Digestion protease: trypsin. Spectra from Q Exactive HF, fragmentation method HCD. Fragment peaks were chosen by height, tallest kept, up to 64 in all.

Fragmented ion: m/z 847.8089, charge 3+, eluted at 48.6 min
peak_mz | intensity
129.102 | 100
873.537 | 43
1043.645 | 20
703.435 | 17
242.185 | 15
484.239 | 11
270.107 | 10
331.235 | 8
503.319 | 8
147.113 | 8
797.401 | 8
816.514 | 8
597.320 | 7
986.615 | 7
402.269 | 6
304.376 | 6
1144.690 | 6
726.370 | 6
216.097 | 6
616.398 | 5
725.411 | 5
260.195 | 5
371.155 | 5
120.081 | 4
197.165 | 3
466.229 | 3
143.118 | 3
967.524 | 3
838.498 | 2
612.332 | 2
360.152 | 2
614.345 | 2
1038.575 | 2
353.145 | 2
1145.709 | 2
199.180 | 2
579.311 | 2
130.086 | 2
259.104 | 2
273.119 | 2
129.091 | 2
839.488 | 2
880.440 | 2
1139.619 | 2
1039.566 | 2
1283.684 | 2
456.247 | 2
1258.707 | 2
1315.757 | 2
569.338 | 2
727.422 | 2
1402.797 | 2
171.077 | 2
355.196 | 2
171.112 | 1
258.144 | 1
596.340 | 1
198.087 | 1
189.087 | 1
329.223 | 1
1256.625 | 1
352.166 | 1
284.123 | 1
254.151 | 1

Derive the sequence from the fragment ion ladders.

Neutral precursor mass: 2540.405 Da, from m/z 847.8089 at charge 3+.

y ladder, starting at 19.018 for water plus a proton, read from the C-terminus:
y1 147.113: +128.095 = K
y2 260.195: +113.082 = L/I
y3 331.235: +71.040 = A
y4 402.269: +71.034 = A
y5 503.319: +101.050 = T
y6 616.398: +113.079 = L/I
y7 703.435: +87.037 = S
y8 816.514: +113.079 = L/I
y9 873.537: +57.023 = G
y10 986.615: +113.078 = L/I
y11 1043.645: +57.030 = G
y12 1144.690: +101.045 = T
y14 1315.757: +171.067 = possibly G + N (order not shown)
y15 1402.797: +87.040 = S
From the last y ion to the intact peptide (MH+): 1138.62 = an unresolved gap

Series: b; read from: N-terminus; start: a proton (1.007):
b2 242.185: +241.178 = possibly K + L/I (order not shown)
b 612.332: +370.147 = an unresolved gap
b 725.411: +113.079 = L/I
b 838.498: +113.087 = L/I
b 1038.575: +200.077 = possibly A + E, or C + P (order not shown)
b 1139.619: +101.044 = T
b 1283.684: +144.065 = possibly G + S (order not shown)

b 1283.684 plus y 1315.757 differs from the neutral mass plus two protons by 57.02 = G
b 1283.684 plus y 1144.690 differs from the neutral mass plus two protons by 114.05 = N

Partial sequence: [241.178][370.147]LL[200.077]TSGNTGLGLSLTAALK. L = Leu or Ile.

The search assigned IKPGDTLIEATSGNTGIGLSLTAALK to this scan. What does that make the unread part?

Gap 241.178 -> IK (241.179)
Gap 370.147 -> PGDT (370.149)
Gap 200.077 -> EA (200.080)
Whole peptide: calculated 2540.406 Da, measured 2540.405.

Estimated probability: 99%
Explained peaks:
- 147.113: y1
- 260.195: y2
- 331.235: y3
- 402.269: y4
- 503.319: y5
- 616.398: y6
- 703.435: y7
- 816.514: y8
- 873.537: y9
- 986.615: y10
- 1043.645: y11
- 1144.690: y12
- 1315.757: y14
- 1402.797: y15
- 242.185: b2
- 612.332: b6
- 725.411: b7
- 838.498: b8
- 1038.575: b10
- 1139.619: b11
- 1283.684: b13
- 129.102: y1-18
- 130.086: y1-17
- 143.118: internal GI-28
- 171.077: internal TS-18
- 171.112: internal GI
- 189.087: internal TS
- 198.087: internal NT-18
- 216.097: internal NT
- 258.144: internal GLS
- 259.104: internal SGN
- 270.107: internal PGD
- 273.119: internal GNT
- 360.152: internal TSGN
- 371.155: internal PGDT
- 484.239: internal PGDTL
- 597.320: internal PGDTLI